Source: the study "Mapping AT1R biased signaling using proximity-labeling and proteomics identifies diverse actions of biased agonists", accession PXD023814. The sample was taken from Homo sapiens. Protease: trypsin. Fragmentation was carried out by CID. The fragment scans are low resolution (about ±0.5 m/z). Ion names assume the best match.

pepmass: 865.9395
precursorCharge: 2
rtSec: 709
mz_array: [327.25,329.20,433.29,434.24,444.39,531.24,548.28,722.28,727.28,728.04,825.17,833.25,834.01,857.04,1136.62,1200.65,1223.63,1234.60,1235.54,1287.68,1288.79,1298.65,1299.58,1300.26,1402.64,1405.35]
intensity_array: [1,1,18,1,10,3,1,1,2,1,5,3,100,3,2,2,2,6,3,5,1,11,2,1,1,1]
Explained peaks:
* 329.20 = b1
* 433.29 = y2
* 434.24 = y2 isotope
* 444.39 = b2
* 548.28 = y3
* 857.04 = precursor-H2O++
* 1287.68 = y10
* 1288.79 = y10 isotope
* 1298.65 = b10
* 1299.58 = b10 isotope
Leading candidate: [TMT6plex]-VDSPM[Oxidation]AYSSN[Deamidated]GK[TMT6plex]
Estimated probability: 99%
Alternative assignments: none in contention
PTMs: a TMT 6/10/11-plex tag on the N-terminus, oxidation on M5, deamidation on N10 and a TMT 6/10/11-plex tag on K12 | Theoretical neutral mass: 1729.8598 Da | Error: +2.7 ppm | Matched intensity: 30% | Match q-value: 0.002 | From protein: Occludin (OCLN, Q16625) | Location: 319-330 | Order not shown by the fragments: S3-S9, G11-K12